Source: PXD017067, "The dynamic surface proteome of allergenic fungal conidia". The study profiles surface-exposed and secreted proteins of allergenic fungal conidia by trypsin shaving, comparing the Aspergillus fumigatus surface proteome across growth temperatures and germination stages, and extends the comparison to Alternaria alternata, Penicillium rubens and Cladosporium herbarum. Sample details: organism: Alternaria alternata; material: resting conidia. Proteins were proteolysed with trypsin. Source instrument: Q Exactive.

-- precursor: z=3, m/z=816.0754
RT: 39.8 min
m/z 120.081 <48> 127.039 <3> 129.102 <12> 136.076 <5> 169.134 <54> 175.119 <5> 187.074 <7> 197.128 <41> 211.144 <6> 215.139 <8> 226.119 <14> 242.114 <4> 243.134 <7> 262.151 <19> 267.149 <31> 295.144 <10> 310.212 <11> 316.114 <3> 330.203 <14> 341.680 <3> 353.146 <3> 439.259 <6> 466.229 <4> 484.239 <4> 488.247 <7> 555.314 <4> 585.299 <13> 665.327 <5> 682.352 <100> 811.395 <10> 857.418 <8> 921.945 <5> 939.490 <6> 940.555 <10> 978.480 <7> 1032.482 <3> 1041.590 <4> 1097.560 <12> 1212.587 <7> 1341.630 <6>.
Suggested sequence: FFPVLEGTTLEDGTKEPPPESR (prob. 99%)
PTMs: none
Formula: C110H168N26O37
Matched intensity: 80%
Protein match: Tricalbin (CC77DRAFT_241785, A0A177DGH2)
Residues the ladder does not order: P3-V4, G7-L10, G13-T14, P19-E20
Explained peaks: 682.352: y6, 169.134: internal-PV-CO, 120.081: F immonium, 197.128: internal-PV, 267.149: a2, 262.151: y2, 585.299: y5, 1097.560: y10, 310.212: internal-PVL, 295.144: b2, 811.395: y7, 857.418: y16 2+, 215.139: internal-TL, 488.247: y4, 1212.587: y11, 243.134: internal-LE, 978.480: y18 2+, 1341.630: y12, 939.490: y8, 921.945: y17 2+, 175.119: y1, 665.327: y6-NH3, 341.680: y6 2+